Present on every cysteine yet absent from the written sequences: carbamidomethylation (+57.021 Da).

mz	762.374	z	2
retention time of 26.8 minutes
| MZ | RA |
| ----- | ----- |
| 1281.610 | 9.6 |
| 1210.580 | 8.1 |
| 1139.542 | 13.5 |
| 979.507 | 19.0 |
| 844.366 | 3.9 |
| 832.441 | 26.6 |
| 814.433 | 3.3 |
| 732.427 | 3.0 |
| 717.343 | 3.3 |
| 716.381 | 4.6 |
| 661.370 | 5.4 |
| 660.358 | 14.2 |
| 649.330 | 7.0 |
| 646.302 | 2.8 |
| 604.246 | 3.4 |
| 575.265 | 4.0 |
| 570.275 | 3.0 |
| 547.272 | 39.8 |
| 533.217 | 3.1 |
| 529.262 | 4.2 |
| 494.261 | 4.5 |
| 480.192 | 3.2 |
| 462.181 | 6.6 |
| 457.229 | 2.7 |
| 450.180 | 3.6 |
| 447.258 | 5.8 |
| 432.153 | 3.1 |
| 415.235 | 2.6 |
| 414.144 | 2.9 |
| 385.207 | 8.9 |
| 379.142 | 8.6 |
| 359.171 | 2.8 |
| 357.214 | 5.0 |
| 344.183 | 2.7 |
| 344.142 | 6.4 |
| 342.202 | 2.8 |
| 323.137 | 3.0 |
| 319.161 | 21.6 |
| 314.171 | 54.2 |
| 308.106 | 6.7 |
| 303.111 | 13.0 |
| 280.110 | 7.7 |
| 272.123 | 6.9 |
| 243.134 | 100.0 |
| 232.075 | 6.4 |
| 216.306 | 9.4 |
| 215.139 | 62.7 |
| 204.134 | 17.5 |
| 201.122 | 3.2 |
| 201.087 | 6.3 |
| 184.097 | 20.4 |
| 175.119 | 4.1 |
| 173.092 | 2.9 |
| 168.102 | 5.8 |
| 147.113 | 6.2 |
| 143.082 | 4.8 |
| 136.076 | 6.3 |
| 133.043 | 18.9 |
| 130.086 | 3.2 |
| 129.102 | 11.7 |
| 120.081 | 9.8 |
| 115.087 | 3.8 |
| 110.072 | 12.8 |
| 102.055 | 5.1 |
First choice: IEAACFATIK[+100.0160]DGK (99%)
Mods: succinylation on K10
Calculated mass: 1522.7337 Da
Explained intensity: 80%
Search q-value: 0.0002
Residues the ladder does not order: I1-E2, A7-T8
Peak identities:
  102.055 imm E
  115.087 internal AA-28
  120.081 imm F
  129.102 y1-18
  130.086 y1-17
  133.043 imm C(cam)
  143.082 internal AA
  147.113 y1
  173.092 internal AT
  201.087 internal EA
  204.134 y2
  215.139 a2
  232.075 internal AC
  243.134 b2
  272.123 internal EAA
  280.110 internal CF-28
  303.111 internal AAC
  308.106 internal CF
  314.171 b3
  319.161 y3
  342.202 internal IK[+100.0160]
  357.214 a4
  379.142 internal ACF
  385.207 b4
  432.153 internal EAAC
  450.180 internal AACF
  457.229 internal IK[+100.0160]D
  480.192 internal CFAT
  529.262 y4-18
  547.272 y4
  570.275 y9^2
  660.358 y5
  814.433 y7-18
  832.441 y7
  979.507 y8
  1139.542 y9
  1210.580 y10
  1281.610 y11

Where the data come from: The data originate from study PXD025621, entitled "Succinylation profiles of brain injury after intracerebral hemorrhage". Derived from Mus musculus. Sample conditions: strain: C57BL/6; material: brain tissue; treatment: sham (saline injection); time: 3 days after surgery; extract: succinyllysine-enriched peptides. Protease for the digest: trypsin. The peptide ions were fragmented by HCD; the mass spectrometer was Q Exactive HF.